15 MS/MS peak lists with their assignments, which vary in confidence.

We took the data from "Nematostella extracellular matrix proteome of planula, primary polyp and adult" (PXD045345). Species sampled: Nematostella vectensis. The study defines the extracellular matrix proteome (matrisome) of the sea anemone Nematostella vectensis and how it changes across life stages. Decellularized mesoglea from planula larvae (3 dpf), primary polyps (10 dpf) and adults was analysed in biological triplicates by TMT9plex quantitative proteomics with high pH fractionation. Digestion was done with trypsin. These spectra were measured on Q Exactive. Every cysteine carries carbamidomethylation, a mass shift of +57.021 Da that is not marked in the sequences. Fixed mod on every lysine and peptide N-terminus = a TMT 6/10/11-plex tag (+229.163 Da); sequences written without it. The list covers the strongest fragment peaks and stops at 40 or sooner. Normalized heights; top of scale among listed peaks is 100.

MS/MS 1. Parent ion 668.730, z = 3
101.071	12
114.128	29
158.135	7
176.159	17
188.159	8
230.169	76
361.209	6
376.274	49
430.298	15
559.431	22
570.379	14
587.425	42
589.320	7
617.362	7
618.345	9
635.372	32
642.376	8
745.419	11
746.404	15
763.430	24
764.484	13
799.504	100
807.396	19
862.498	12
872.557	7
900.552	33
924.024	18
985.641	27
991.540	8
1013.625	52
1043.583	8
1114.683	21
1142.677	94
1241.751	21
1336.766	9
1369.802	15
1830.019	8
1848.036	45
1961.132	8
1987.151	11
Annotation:
101.07: imm(Q)
230.17: intact tag
376.27: y1
559.43: a1
587.43: b1
617.36: y3-H2O
618.35: y3-NH3
635.37: y3
745.42: y4-H2O
746.40: y4-NH3
763.43: y4
799.50: b3
862.50: y5
872.56: a4
900.55: b4
991.54: y6
1114.68: a6
1142.68: b6
1241.75: b7
1369.80: b8
Leading candidate: KPDTIEVQQMK (very high, 99%)

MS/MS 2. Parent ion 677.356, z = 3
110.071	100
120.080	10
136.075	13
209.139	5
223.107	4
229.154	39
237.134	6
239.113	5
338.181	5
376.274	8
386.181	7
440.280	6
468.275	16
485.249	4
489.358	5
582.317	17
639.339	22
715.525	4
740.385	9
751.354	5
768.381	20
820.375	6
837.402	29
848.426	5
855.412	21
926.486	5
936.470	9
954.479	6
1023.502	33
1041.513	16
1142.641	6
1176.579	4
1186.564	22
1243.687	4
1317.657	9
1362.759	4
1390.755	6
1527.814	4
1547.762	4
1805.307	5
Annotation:
110.07: imm(H)
120.08: imm(F)
136.08: imm(Y)
209.14: HV-CO internal
229.15: y2
237.13: HV internal
239.11: TH internal
338.18: THV internal
386.18: FTH internal
440.28: a2
468.28: b2
485.25: FTHV internal
582.32: b3
639.34: b4
740.39: a5
751.35: b5-NH3
768.38: b5
837.40: b6-H2O
855.41: b6
926.49: a7
936.47: b7-H2O
954.48: b7
1023.50: b8-H2O
1041.51: b8
1186.56: b9-H2O
1317.66: b10
1547.76: b12-H2O
Leading candidate: THNGESVSYLFTHVPL (very high, 99%)

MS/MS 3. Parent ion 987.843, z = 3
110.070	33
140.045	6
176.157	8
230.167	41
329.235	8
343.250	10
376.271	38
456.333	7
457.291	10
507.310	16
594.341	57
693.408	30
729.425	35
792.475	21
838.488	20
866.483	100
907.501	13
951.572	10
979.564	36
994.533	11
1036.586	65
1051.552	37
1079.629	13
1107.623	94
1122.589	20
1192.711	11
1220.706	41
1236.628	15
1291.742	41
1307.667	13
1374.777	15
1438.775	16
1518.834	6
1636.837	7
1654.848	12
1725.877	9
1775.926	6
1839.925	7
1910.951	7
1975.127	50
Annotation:
110.07: imm(H)
230.17: intact tag
343.25: b1
376.27: y1
456.33: b2
507.31: y2
594.34: y3
693.41: y4
729.43: b5
792.48: y5
838.49: a6
866.48: b6
907.50: y6
951.57: a7
979.56: b7
994.53: y7
1036.59: b8
1051.55: y8
1079.63: a9
1107.62: b9
1122.59: y9
1192.71: a10
1220.71: b10
1236.63: y10
1291.74: b11
1307.67: y11
1374.78: b12-CH4SO
1438.78: b12
1636.84: b14-H2O
1654.85: b14
1725.88: b15
1775.93: b16-CH4SO
1839.93: b16
1910.95: b17
Leading candidate: LLSGEHIGALAM[Oxidation]SEANAGSDVVSMK (very high, 99%)

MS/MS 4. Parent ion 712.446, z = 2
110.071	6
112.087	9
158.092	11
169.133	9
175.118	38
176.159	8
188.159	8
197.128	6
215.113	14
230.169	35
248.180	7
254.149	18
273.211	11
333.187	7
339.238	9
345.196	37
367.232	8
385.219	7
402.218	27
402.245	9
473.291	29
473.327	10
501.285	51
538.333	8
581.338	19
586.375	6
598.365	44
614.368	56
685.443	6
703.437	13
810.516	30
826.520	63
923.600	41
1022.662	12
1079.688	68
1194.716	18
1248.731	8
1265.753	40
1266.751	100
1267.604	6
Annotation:
112.09: imm(R-NH3)
158.09: y1-NH3
169.13: PV-CO internal
175.12: y1
197.13: PV internal
215.11: y2-NH3
230.17: intact tag
254.15: PVG internal
345.20: b1
367.23: IPVG internal
385.22: y4-NH3
402.22: b2
402.25: y4
473.29: a3
501.29: b3
581.34: y6-NH3
586.38: a4
598.37: y6
614.37: b4
703.44: p-H2O++
810.52: y8
826.52: b6
923.60: y9
1079.69: y11
Leading candidate: DGVIVIPVGLGR (very high, 99%)

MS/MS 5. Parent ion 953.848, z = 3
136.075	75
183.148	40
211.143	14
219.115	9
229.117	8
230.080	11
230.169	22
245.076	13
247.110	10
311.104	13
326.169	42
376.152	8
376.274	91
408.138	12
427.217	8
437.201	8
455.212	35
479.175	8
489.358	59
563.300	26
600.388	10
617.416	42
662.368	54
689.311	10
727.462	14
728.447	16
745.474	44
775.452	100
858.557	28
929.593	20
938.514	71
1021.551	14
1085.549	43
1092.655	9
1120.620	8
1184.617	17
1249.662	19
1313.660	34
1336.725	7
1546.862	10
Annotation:
136.08: imm(Y)
183.15: PI-CO internal
211.14: PI internal
219.12: M[Oxidation]V-CO internal
229.12: EV internal
230.17: intact tag
245.08: DE internal
247.11: M[Oxidation]V internal
311.10: YM[Oxidation] internal
326.17: VEP internal
376.15: M[Oxidation]VE internal
376.27: y1
408.14: DEY internal
455.21: EPID internal
479.18: DEYA internal
489.36: y2
563.30: b3
600.39: y3-NH3
617.42: y3
662.37: b4
689.31: PIDEYA internal
727.46: y4-H2O
728.45: y4-NH3
745.47: y4
775.45: b5
858.56: y5
929.59: y6
938.51: b6
1021.55: b7-CH4SO
1085.55: b7
1092.66: y7
1120.62: b8-CH4SO
1184.62: b8
1249.66: b9-CH4SO
1313.66: b9
1336.73: y9
1546.86: y11
Leading candidate: GFEVLYM[Oxidation]VEPIDEYAIQQLK (very high, 99%)

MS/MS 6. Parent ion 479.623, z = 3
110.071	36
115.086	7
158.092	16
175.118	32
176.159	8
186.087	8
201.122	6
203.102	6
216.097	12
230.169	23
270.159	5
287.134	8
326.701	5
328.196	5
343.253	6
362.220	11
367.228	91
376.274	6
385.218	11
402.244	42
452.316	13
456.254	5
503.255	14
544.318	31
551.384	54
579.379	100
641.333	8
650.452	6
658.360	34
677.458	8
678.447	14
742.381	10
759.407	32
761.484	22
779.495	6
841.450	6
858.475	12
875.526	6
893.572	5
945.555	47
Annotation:
110.07: imm(H)
158.09: y1-NH3
175.12: y1
186.09: NA internal
201.12: VT internal
216.10: TN internal
230.17: intact tag
287.13: TNA internal
328.20: y3-NH3
367.23: b1
385.22: y4-NH3
402.24: y4
452.32: a2
456.25: y5-NH3
544.32: y6
551.38: a3
579.38: b3
641.33: y7-NH3
650.45: a4
658.36: y7
678.45: b4
742.38: y8-NH3
759.41: y8
761.48: b5-H2O
779.50: b5
841.45: y9-NH3
858.48: y9
875.53: b6-H2O
Leading candidate: HLVVTNAAGGLR (very high, 99%)

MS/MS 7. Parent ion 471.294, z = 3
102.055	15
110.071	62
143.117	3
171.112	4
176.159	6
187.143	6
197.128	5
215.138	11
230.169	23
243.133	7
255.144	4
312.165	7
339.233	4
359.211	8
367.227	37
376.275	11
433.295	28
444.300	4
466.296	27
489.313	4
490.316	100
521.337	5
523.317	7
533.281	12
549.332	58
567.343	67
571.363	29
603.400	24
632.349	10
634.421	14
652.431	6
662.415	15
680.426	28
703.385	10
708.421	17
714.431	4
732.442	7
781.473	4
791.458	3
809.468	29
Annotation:
102.06: imm(E)
110.07: imm(H)
143.12: LG-CO internal
171.11: LG internal
187.14: TL-CO internal
197.13: TL-H2O internal
215.14: TL internal
230.17: intact tag
243.13: LE internal
339.23: a1
367.23: b1
376.28: y1
433.30: y2
466.30: b2
490.32: y3
549.33: b3-H2O
567.34: b3
603.40: y4
652.43: a4
662.42: b4-H2O
680.43: b4
714.43: y5-H2O
732.44: y5
781.47: a5
791.46: b5-H2O
809.47: b5
Leading candidate: HVTLELGGK (very high, 99%)

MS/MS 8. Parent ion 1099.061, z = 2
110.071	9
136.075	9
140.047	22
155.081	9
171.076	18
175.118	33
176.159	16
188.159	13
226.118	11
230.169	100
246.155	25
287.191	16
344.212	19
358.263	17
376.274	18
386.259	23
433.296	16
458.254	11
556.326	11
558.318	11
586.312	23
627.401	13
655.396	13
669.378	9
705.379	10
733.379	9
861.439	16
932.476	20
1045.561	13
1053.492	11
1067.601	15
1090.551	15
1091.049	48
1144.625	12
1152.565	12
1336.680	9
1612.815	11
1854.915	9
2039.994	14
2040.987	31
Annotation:
175.12: y1
230.17: intact tag
246.16: y2
344.21: b1
458.25: b2
558.32: a3
586.31: b3
733.38: b4
861.44: b5
932.48: b6
1045.56: b7
1053.49: y9
1090.55: p-NH3++
1144.63: b8
1152.57: y10
1336.68: y12
Leading candidate: NNQFQALVQFSQSTEAR (very high, 99%)

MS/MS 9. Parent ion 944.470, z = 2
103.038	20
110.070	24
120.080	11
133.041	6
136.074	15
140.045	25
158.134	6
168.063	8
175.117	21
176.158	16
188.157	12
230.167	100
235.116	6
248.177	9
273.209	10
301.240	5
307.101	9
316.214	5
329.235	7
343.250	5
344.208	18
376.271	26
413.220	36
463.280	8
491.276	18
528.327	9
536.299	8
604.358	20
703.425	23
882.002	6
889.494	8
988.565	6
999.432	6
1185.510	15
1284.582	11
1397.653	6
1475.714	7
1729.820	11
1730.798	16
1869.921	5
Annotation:
110.07: imm(H)
120.08: imm(F)
175.12: y1
230.17: intact tag
316.21: a1
344.21: b1
413.22: y3
463.28: a2
491.28: b2
604.36: b3
703.43: b4
889.49: b5
988.57: b6
999.43: y8
1185.51: y9
1284.58: y10
1397.65: y11
1475.71: b10
Leading candidate: NFLVWVNEEDHTR (high, 90%)

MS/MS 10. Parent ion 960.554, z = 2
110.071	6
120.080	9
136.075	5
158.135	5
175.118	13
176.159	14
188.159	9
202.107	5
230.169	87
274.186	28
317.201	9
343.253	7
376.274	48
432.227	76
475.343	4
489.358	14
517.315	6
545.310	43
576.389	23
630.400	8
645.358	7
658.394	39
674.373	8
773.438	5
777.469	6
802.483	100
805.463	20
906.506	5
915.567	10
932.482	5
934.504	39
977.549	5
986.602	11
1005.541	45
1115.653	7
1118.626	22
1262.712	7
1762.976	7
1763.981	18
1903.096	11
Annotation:
120.08: imm(F)
230.17: intact tag
317.20: b1
376.27: y1
432.23: b2
489.36: y2
517.32: a3
545.31: b3
576.39: y3
630.40: a4
658.39: b4
777.47: a5
802.48: y5
805.46: b5
906.51: a6
915.57: y6
934.50: b6
977.55: a7
986.60: y7
1005.54: b7
1115.65: y8
1118.63: b8
1262.71: y9
Leading candidate: SDLLFEAIPESLK (very high, 99%)

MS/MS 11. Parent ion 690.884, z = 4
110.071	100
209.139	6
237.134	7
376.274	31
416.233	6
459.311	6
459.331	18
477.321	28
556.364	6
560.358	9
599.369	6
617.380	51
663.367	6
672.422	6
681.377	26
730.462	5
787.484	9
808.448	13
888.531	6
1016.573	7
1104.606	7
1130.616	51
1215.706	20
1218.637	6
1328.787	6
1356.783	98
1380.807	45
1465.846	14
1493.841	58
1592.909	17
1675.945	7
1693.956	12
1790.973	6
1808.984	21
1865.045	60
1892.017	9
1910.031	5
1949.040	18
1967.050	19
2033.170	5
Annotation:
110.07: imm(H)
209.14: HV-CO internal
237.13: HV internal
376.27: y1
416.23: b2
459.31: y2-H2O
477.32: y2
560.36: y3-CH4SO
617.38: y4-CH4SO
663.37: y4-H2O
681.38: y4
730.46: y5-CH4SO
787.48: y6-CH4SO
888.53: y7-CH4SO
1016.57: b5
1104.61: y9-CH4SO
1130.62: b6
1328.79: a8
1356.78: b8
1465.85: a9
1493.84: b9
1592.91: b10
1675.95: b11-H2O
1693.96: b11
1790.97: b12-H2O
1808.98: b12
1892.02: b13-H2O
1910.03: b13
1949.04: b14-H2O
1967.05: b14
Leading candidate: ADKENNILHVTDTGIGM[Oxidation]TK (very high, 99%)

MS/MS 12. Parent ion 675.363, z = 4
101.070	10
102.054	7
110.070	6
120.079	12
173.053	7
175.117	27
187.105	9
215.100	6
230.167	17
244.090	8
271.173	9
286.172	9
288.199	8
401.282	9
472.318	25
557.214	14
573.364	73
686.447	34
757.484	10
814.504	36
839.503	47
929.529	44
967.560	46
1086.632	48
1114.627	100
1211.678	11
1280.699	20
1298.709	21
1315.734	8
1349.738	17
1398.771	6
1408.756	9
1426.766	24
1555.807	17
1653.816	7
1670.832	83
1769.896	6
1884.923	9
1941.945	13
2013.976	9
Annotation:
101.07: imm(Q)
102.05: imm(E)
110.07: imm(H)
120.08: imm(F)
173.05: DG internal
175.12: y1
187.11: DV-CO internal
215.10: DV internal
230.17: intact tag
244.09: DQ internal
271.17: y2-NH3
286.17: AIT internal
288.20: y2
401.28: y3
472.32: y4
557.21: PSQED internal
573.36: y5
686.45: y6
757.48: y7
814.50: y8
839.50: b3
929.53: y9
967.56: b4
1086.63: a5
1114.63: b5
1211.68: b6
1280.70: b7-H2O
1298.71: b7
1398.77: a8
1408.76: b8-H2O
1426.77: b8
1555.81: b9
1653.82: b10-NH3
1670.83: b10
1769.90: b11
1884.92: b12
1941.95: b13
Leading candidate: HKDQFPSQEDVDGAITALLR (very high, 99%)

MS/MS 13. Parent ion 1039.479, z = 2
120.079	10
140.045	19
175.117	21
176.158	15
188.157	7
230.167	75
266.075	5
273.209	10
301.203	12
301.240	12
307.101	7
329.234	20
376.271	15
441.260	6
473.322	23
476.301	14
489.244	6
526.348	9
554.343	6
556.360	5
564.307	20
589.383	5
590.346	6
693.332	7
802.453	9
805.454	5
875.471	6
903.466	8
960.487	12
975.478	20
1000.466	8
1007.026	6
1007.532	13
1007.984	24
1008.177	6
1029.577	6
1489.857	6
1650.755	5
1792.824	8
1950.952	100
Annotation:
120.08: imm(F)
175.12: y1
273.21: a1
301.20: b1
564.31: y4
Leading candidate: AM[Oxidation]GIM[Oxidation]NCFVNDIFER (low, 60%)

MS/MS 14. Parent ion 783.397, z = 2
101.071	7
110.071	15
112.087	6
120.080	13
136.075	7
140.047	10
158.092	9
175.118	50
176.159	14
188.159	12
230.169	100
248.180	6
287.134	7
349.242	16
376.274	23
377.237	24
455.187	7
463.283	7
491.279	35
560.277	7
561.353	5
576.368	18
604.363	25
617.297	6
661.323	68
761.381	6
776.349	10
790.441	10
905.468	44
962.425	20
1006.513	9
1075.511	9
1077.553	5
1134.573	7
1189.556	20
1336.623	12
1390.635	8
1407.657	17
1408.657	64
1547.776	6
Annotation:
101.07: imm(Q)
112.09: imm(R-NH3)
120.08: imm(F)
158.09: y1-NH3
175.12: y1
230.17: intact tag
287.13: y2-NH3
349.24: a1
377.24: b1
463.28: a2
491.28: b2
560.28: y5
576.37: a3
604.36: b3
661.32: y6
776.35: y7
790.44: b4
905.47: b5
962.43: y8
1006.51: b6
1075.51: y9
1077.55: b7
1134.57: b8
1189.56: y10
Leading candidate: FNIWDTAGQER (very high, 99%)

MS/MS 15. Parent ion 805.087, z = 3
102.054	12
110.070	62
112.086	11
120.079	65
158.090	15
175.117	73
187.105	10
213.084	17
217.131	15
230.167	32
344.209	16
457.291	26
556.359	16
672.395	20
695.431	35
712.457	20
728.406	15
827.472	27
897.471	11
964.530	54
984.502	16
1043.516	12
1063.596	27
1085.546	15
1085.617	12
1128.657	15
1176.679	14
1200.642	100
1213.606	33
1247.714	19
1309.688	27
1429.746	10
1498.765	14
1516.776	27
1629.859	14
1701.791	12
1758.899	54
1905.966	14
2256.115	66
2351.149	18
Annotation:
102.05: imm(E)
112.09: imm(R-NH3)
120.08: imm(F)
158.09: y1-NH3
175.12: y1
187.11: SV internal
230.17: intact tag
344.21: b1
457.29: b2
556.36: b3
695.43: b4-NH3
712.46: b4
897.47: y7
984.50: y8
1085.55: y9
1085.62: b7
1200.64: b8
1213.61: y10
1429.75: b10
1498.77: b11-H2O
1516.78: b11
1629.86: b12
1701.79: y14
1758.90: b13
1905.97: b14
Leading candidate: NIVRPFEDQTSIEFFSVR (very high, 99%)